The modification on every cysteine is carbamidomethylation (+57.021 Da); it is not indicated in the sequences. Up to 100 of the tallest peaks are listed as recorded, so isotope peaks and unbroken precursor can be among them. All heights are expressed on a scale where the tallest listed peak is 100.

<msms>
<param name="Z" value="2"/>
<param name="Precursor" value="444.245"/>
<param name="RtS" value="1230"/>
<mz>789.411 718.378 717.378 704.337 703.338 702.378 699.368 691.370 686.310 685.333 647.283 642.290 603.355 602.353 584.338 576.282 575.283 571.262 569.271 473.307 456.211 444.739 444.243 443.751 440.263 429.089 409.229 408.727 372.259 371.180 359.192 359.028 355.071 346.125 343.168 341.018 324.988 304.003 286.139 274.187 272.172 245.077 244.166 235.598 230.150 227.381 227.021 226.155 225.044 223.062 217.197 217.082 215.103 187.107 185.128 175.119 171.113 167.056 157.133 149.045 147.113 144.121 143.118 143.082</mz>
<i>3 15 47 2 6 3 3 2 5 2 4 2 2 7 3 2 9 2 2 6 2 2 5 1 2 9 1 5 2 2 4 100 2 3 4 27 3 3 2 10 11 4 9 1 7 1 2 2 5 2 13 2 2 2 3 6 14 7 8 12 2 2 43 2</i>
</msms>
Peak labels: 147.113 = y1; 244.166 = y2; 372.259 = y3; 473.307 = y4; 602.353 = y5; 717.378 = y6; 359.192 = y6^2; 408.727 = y7^2; 171.113 = b2; 286.139 = b3; 226.155 = y2-H2O; 584.338 = y5-H2O; 699.368 = y6-H2O; 143.118 = a2; 444.243 = precursor^2; 346.125 = int DET; 144.121 = a2 iso1; 409.229 = y7^2 iso1; 603.355 = y5 iso1; 718.378 = y6 iso1
Potential peptides:
* AVDETKPK (very high)
PTMs: none
Chemical formula: C38H66N10O14
Calculated monoisotopic mass: 886.4760 Da
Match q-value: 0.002
From protein: Neuromodulin (GAP43, P06836)
Species: Bos taurus
Termini: one end was not made by the enzyme

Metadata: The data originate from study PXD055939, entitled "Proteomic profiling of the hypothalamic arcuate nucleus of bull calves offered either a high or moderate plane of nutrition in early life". The origin of the sample is Bos taurus. Peptides were produced with trypsin as the protease. These are HCD spectra acquired on Q Exactive HF.